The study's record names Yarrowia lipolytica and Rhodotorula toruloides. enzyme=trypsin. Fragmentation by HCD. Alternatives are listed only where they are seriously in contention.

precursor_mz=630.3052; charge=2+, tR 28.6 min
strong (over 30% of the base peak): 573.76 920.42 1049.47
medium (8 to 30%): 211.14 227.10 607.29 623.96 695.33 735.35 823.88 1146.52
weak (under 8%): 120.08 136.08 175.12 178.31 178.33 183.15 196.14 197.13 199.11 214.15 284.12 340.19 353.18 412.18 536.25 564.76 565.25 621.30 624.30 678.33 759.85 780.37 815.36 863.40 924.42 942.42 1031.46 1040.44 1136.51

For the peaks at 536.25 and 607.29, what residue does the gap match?
The match is alanine (A): gap 71.04, residue mass 71.04.

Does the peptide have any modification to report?
No, none to report.

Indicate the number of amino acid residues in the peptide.
Residue count: 12.

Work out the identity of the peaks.
y_1 at 175.12; y_4 at 536.25; y_5 at 607.29; y_6 at 678.33; y_7 at 735.35; y_8 at 863.40; y_9 at 920.42; y_10 at 1049.47; y_11 at 1146.52; y_11++ at 573.76; b_2 at 211.14; b_3 at 340.19; y_10-H2O at 1031.46; y_11-H2O++ at 564.76; y_11-NH3++ at 565.25; a_2 at 183.15; prec-H2O++ at 621.30; int PE-CO at 199.11; int PE at 227.10; int PEG at 284.12; int PEGQ at 412.18

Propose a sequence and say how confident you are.
- LPEGQGAATMER 99%

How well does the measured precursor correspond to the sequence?
Error in ppm: -1.4 (calculated m/z 630.3061).